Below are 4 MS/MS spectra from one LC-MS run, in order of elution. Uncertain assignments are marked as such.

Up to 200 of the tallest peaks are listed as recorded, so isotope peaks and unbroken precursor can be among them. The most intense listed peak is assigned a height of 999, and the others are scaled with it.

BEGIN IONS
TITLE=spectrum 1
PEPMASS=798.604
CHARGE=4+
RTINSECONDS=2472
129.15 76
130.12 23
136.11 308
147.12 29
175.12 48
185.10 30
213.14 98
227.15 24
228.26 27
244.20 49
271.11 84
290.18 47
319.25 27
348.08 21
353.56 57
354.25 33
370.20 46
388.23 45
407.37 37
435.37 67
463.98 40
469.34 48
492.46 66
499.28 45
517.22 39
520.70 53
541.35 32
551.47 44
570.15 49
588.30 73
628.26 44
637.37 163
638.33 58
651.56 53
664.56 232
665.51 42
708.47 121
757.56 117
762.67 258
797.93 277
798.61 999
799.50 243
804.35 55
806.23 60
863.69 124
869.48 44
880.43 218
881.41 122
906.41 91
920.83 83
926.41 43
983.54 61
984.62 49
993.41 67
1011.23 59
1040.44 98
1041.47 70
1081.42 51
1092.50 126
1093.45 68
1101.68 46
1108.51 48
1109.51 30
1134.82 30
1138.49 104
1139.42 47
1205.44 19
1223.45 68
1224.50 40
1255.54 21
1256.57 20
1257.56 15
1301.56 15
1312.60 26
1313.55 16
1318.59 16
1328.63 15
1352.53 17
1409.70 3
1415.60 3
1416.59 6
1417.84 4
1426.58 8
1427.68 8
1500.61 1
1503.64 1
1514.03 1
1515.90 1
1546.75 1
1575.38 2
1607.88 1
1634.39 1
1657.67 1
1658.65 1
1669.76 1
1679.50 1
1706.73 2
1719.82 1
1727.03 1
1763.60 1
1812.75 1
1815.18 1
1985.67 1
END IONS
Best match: KVQIPVSHPDPEPVSDNEDDSYDEEVHD
Match confidence: 99%
Molecular formula: C135H199N35O55
Monoisotopic mass: 3190.3851 Da
Share of listed intensity explained: 29%
Backbone bonds with an ion: 16 of 27
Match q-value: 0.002
Peptide ends: one end was not made by the enzyme
Annotation: 271.11 y_2, 370.20 y_3, 499.28 y_4, 628.26 y_5, 906.41 y_7, 993.41 y_8, 1108.51 y_9, 1223.45 y_10, 1352.53 y_11, 228.26 b_2, 469.34 b_4, 1101.68 b_10, 551.47 b_10++, 664.56 b_12++, 762.67 b_14++, 806.23 b_15++, 863.69 b_16++, 920.83 b_17++, 1205.44 y_10-H2O, 1134.82 b_21-H2O++, 136.11 Y immonium, 1109.51 y_9 isotope, 1224.50 y_10 isotope

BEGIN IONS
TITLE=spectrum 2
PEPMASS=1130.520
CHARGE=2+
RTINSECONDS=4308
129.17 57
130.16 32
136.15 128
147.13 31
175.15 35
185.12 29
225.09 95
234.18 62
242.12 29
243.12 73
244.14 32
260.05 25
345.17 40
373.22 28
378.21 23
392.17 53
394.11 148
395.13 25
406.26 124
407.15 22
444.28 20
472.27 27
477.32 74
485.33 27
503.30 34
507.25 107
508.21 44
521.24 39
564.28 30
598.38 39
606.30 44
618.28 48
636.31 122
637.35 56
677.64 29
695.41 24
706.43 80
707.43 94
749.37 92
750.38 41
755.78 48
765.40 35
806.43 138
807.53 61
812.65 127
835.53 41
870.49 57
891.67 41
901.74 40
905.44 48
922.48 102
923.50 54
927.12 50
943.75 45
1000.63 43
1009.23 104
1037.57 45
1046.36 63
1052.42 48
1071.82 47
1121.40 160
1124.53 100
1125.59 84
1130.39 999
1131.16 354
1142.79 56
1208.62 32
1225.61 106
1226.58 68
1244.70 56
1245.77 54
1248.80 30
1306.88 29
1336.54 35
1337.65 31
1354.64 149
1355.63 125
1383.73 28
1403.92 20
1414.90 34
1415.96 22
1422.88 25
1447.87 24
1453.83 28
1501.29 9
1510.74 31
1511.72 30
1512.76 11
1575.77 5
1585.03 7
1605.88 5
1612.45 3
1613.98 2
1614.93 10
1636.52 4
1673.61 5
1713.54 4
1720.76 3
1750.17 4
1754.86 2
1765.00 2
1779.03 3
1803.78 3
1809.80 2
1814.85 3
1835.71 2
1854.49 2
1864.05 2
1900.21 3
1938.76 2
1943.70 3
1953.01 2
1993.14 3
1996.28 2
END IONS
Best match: [Carbamyl]-SLYDDLGVETSDSKTEGWSK
Match confidence: 80%
Annotation: 147.13 y_1, 234.18 y_2, 477.32 y_4, 606.30 y_5, 707.43 y_6, 835.53 y_7, 922.48 y_8, 1037.57 y_9, 1124.53 y_10, 1225.61 y_11, 1354.64 y_12, 1453.83 y_13, 1510.74 y_14, 812.65 y_15++, 1009.23 y_18++, 244.14 b_2, 750.38 b_6, 129.17 y_1-H2O, 905.44 y_8-NH3, 1208.62 y_11-NH3, 1336.54 y_12-H2O, 1605.88 y_15-H2O, 1720.76 y_16-H2O, 1121.40 prec-H2O++, 136.15 Y immonium, 923.50 y_8 isotope, 1125.59 y_10 isotope, 1226.58 y_11 isotope, 1355.63 y_12 isotope, 1511.72 y_14 isotope

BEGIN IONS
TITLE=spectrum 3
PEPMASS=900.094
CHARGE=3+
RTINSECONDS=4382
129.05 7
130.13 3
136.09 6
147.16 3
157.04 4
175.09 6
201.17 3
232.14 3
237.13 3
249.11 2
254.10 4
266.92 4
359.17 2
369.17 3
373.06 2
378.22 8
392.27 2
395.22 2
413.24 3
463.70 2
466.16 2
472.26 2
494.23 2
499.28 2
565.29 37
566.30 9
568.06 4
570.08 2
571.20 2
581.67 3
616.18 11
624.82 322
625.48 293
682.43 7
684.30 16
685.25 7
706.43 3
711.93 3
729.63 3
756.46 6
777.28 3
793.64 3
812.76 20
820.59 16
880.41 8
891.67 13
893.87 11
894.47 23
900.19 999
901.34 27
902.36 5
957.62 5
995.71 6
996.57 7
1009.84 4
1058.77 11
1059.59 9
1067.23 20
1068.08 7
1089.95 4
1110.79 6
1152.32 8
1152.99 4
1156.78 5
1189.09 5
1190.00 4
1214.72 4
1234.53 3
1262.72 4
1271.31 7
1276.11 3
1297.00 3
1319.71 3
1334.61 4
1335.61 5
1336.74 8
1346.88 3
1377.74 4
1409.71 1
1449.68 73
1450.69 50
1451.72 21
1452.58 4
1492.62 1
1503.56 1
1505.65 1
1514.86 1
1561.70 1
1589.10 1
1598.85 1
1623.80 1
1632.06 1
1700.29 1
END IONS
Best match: RGGPPFAFVEFEDPRDAEDAVYGR isolated at M+1
Match confidence: 70%
Annotation: 565.29 y_5, 880.41 y_8, 624.82 y_11++, 682.43 y_12++, 820.59 y_14++, 1271.31 y_23++, 1449.68 b_13, 1067.23 b_19++, 1152.32 b_21++, 378.22 y_3-NH3, 129.05 a_1, 893.87 prec-H2O+++, 566.30 y_5 isotope, 1450.69 b_13 isotope

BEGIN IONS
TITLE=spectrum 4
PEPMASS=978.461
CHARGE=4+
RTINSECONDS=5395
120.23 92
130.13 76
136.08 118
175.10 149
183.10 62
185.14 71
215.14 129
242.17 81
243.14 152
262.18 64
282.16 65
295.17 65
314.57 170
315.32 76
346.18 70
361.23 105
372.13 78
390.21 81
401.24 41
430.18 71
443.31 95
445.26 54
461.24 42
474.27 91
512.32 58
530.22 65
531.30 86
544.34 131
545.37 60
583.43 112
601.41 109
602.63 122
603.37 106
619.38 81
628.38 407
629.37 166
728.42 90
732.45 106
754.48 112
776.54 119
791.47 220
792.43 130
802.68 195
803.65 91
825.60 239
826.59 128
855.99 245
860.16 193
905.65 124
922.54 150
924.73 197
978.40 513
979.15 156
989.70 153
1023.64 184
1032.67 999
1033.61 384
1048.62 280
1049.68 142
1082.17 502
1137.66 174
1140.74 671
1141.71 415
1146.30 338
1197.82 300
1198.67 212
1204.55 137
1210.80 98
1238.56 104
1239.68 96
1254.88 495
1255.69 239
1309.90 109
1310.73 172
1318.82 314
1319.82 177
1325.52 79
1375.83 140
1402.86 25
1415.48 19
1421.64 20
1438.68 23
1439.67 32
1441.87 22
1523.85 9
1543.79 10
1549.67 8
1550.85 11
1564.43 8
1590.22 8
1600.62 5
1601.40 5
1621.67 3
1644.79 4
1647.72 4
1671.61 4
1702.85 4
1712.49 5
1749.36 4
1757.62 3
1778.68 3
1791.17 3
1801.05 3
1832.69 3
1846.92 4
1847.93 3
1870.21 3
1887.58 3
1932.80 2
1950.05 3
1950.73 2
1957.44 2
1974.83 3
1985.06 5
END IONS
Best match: ELFASALSNDLLQNCQVSEEDGRGEPAMESSQIVSR isolated at M+1
Match confidence: 60%
Alternatives: ELFASALSNDLLQNCQ[Deamidated]VSEEDGRGEPAMESSQIVSR 10%; ELFASALSNDLLQN[Deamidated]CQVSEEDGRGEPAMESSQIVSR 10%
Annotation under the best match: 175.10 y_1, 262.18 y_2, 361.23 y_3, 474.27 y_4, 776.54 y_7, 905.65 y_8, 1204.55 y_11, 802.68 y_15++, 860.16 y_16++, 924.73 y_17++, 1032.67 y_19++, 1082.17 y_20++, 1146.30 y_21++, 1197.82 y_22++, 1254.88 y_23++, 1318.82 y_24++, 243.14 b_2, 390.21 b_3, 461.24 b_4, 619.38 b_6, 732.45 b_7, 1048.62 b_10, 1402.86 b_13, 372.13 b_3-H2O, 443.31 b_4-H2O, 530.22 b_5-H2O, 601.41 b_6-H2O, 215.14 a_2, 791.47 a_8, 120.23 F immonium, 1049.68 b_10 isotope

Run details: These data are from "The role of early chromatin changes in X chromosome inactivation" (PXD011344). Species: Mus musculus. Conditions of this sample: strain: TX1072 female embryonic stem cell line or derived clone; material: embryonic stem cell nuclear extract; extract: anti-FLAG immunoprecipitation, on-bead digest. The digest was prepared with trypsin. The instrument was Orbitrap Fusion, and the fragmentation method was HCD. Fragment masses are of low resolution, good to about 0.5 m/z.